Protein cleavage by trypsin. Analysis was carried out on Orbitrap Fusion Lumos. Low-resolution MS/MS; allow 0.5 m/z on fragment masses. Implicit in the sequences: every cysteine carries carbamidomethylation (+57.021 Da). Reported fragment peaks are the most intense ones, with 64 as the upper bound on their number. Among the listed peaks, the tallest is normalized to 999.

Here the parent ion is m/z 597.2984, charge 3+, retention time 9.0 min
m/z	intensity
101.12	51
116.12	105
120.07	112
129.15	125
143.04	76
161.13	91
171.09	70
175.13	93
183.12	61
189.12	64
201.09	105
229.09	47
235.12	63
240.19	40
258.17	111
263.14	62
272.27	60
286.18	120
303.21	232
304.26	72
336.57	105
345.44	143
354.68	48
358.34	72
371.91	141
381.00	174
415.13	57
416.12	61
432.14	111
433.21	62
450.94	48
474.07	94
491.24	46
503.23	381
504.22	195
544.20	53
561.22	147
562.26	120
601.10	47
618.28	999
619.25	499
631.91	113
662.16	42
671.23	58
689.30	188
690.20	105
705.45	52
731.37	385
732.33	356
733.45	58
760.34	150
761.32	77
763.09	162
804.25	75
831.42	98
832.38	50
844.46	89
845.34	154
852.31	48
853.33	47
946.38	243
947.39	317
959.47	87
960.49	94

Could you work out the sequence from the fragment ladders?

Since the precursor at m/z 597.2984 has charge 3+, its neutral mass is 1788.873 Da.

Beginning at water plus a proton (19.018), read the y ions from the C-terminus:
y1 175.13: +156.11 = R
y2 303.21: +128.08 = K/Q
y3 432.14: +128.93 = E
y4 503.23: +71.09 = A
y5 618.28: +115.05 = D
y6 731.37: +113.09 = L/I
y7 844.46: +113.09 = L/I
y8 959.47: +115.01 = D
From the last y ion up to MH+: 830.41 = unidentified residues

b series read N-terminus first; origin at a proton (1.007):
b2 286.18: +285.17 = maybe E + R, or V + W; order not shown
b3 433.21: +147.03 = F
b4 561.22: +128.01 = K/Q
b5 689.30: +128.08 = K/Q
b6 760.34: +71.04 = A
b7 831.42: +71.08 = A
b8 946.38: +114.96 = D

That gives [gap 285.17]F(K/Q)(K/Q)AADLLDAE(K/Q)R; these steps do not settle the rest. L is written for L/I.

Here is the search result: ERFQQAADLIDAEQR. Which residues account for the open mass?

The gap of 285.17 is ER, calculated 285.144.
Whole peptide: calculated 1788.875 Da, measured 1788.873.

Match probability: 99%
Fragment annotation:
  120.07 imm F
  175.13 y1
  258.17 a2
  286.18 b2
  303.21 y2
  345.44 b5++
  381.00 b6++
  432.14 y3
  433.21 b3
  474.07 b8++
  503.23 y4
  544.20 b4-NH3
  561.22 b4
  618.28 y5
  619.25 y5 isotope
  689.30 b5
  690.20 b5 isotope
  731.37 y6
  760.34 b6
  761.32 b6 isotope
  831.42 b7
  832.38 b7 isotope
  844.46 y7
  946.38 b8
  959.47 y8